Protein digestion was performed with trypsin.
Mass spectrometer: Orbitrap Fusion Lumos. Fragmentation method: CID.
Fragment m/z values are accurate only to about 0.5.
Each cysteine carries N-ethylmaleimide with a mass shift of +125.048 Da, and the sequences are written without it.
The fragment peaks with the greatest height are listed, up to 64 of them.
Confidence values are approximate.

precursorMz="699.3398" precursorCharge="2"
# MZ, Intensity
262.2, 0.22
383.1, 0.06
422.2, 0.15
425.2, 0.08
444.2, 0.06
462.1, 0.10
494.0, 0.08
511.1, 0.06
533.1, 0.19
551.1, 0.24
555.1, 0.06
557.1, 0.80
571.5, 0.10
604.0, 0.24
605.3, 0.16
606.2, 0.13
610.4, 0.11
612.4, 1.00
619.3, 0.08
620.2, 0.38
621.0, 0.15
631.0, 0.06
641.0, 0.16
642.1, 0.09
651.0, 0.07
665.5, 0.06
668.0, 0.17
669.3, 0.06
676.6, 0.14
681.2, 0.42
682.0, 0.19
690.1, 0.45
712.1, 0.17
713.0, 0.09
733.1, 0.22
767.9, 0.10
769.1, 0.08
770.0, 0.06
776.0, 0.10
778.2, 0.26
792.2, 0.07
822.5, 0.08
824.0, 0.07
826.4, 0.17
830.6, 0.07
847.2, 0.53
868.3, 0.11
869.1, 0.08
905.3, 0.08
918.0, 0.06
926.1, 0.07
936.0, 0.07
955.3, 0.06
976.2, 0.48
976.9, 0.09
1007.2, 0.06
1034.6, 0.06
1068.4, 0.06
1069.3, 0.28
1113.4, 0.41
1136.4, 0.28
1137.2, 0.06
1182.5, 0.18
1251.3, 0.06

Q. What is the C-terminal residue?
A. It is arginine (R).

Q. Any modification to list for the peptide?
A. Negative.

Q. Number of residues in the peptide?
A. 13 residues long.

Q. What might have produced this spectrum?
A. GVQHENLSAAESR [99%]

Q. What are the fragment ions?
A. 612.4: b12^2 or y11-H2O^2, 557.1: y10^2, 847.2: y8, 976.2: y9, 690.1: precursor-H2O^2, 1113.4: y10, 620.2: y6, 1136.4: b11, 778.2: b7, 551.1: b5, 533.1: y5 or b5-H2O, 621.0: y6+i, 462.1: y4, 1137.2: b11+i, 1007.2: b10

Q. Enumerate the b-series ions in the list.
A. b5, b7, b10 and b11.

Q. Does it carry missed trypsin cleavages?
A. None were missed.

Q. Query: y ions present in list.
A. y4, y6, y8, y9 and y10.

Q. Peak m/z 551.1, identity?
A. The peak at m/z 551.1 is b5: the first 5 residues (GVQHE), charge 1+.